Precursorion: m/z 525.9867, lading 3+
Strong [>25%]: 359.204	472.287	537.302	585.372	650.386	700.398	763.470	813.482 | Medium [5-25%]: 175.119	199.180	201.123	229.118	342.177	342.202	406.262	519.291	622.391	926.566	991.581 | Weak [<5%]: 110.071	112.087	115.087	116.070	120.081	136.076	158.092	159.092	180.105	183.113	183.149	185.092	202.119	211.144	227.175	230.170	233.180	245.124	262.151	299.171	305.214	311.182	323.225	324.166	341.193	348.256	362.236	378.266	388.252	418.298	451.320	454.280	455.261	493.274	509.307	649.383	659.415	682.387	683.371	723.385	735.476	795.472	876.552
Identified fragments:
  175.119 y1
  262.151 y2
  359.204 y3
  180.105 y3²⁺
  472.287 y4
  585.372 y5
  700.398 y6
  813.482 y7
  926.566 y8
  406.262 b1
  537.302 b2
  650.386 b3
  763.470 b4
  876.552 b5
  991.581 b6
  158.092 y1-NH3
  245.124 y2-NH3
  341.193 y3-H2O
  342.177 y3-NH3
  454.280 y4-H2O
  455.261 y4-NH3
  682.387 y6-H2O
  683.371 y6-NH3
  795.472 y7-H2O
  519.291 b2-H2O
  378.266 a1
  509.307 a2
  622.391 a3
  735.476 a4
  183.149 internal-LP-CO
  185.092 internal-PS
  199.180 internal-LL-CO
  201.123 internal-LD-CO
  211.144 internal-LP
  227.175 internal-LL
  229.118 internal-LD
  342.202 internal-LLD
  112.087 immonium R-NH3
  305.214 intact tag
Putative IDs:
1. [TMTpro]-TMLLLDILPSR, probability 99%
Error: -0.5 ppm | Measured neutral mass: 1574.938 Da | Order taken from the database: none

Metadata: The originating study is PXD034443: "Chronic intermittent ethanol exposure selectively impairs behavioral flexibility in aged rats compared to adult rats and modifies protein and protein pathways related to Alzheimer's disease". The biological source of the sample is Rattus norvegicus. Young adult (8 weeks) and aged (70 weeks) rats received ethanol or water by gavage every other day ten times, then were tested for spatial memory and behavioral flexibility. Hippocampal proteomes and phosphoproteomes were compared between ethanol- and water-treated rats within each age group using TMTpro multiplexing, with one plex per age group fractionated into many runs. Experimental condition: material: hippocampus; time: aged (70 weeks old at start); tmt mix: ethanol gavage and water gavage rats; fraction: 21. The proteins had been digested by trypsin. Spectra were acquired on Q Exactive HF.